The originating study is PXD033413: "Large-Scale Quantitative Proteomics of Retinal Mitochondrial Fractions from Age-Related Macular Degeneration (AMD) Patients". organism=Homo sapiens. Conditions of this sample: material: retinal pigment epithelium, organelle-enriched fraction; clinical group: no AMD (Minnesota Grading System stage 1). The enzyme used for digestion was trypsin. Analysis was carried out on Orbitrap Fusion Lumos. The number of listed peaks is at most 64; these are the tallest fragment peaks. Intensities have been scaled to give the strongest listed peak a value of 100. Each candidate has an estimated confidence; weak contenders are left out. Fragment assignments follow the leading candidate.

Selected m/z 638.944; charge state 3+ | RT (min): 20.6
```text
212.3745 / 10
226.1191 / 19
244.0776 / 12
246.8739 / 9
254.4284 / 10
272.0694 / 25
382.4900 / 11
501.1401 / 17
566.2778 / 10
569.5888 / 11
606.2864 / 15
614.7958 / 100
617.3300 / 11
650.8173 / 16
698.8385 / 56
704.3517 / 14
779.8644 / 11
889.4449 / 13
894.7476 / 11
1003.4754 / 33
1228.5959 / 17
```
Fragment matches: y5 (617.3300); y6 (704.3517); y9 (889.4449); y10 (1003.4754); y11(2+) (566.2778); y12 (1228.5959); y12(2+) (614.7958); y14(2+) (698.8385); y12-17(2+) (606.2864); b2-18 (272.0694); b4-18 (501.1401); internal PQ (226.1191)
Match: EC(cam)DNPAPQNGGASC(cam)PGRK 90%
Mods: carbamidomethylation on C2 and carbamidomethylation on C14
Formula: C74H119N27O29S2
Calculated mass: 1913.8108 Da
Matched intensity: 76%
Backbone bonds with an ion: 7 of 17
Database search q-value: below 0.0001
Source protein: Complement component C8 alpha chain (C8A, P07357)
Location: 561-578